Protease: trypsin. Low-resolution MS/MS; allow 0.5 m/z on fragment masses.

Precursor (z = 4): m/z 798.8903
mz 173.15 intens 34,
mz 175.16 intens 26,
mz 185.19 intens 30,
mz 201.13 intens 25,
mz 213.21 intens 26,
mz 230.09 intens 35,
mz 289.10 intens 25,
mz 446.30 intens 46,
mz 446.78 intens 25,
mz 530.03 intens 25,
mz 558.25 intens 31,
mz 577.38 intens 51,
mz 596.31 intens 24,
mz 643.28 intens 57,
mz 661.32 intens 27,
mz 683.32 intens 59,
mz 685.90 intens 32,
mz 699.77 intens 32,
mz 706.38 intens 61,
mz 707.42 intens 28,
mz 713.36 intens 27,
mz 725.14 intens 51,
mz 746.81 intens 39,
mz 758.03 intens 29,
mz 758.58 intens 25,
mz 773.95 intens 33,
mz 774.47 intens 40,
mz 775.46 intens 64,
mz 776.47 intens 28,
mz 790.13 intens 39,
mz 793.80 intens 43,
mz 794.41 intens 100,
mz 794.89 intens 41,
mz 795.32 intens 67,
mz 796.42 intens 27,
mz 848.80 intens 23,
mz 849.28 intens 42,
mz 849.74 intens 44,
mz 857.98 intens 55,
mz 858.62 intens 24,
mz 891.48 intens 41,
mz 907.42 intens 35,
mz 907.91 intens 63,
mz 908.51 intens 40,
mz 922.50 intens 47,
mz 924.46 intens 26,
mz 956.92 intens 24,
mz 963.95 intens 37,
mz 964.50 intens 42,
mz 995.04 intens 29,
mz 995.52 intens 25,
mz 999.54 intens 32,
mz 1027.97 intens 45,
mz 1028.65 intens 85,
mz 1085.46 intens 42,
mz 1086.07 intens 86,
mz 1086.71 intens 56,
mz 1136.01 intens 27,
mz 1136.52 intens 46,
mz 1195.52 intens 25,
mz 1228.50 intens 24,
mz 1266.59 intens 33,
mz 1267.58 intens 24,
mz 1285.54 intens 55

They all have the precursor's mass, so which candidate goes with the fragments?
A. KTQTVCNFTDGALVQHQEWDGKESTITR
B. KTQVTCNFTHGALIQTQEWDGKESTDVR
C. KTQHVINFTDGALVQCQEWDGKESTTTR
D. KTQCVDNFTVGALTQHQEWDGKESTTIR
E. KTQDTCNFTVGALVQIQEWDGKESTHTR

A. Compare the matched b and y ions: 27 for A, 17 for B, 4 for C, 19 for D and 16 for E.

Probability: 0.99
Fragment assignments:
y1	175.16
y5	577.38
y6	706.38
y8	891.48
y8++	446.30
y14++	857.98
y15++	907.91
y16++	963.95
y17++	999.54
y18++	1027.97
y18+++	685.90
y20++	1136.52
y20+++	758.03
b5	558.25
b7	775.46
b8	922.50
b11	1195.52
b2-NH3	213.21
a9	995.52
b2 or b4++	230.09
y16+++ or b6-H2O	643.28
b6 or y11++	661.32
b12 or y22++	1266.59
y6 isotope	707.42
b7 isotope	776.47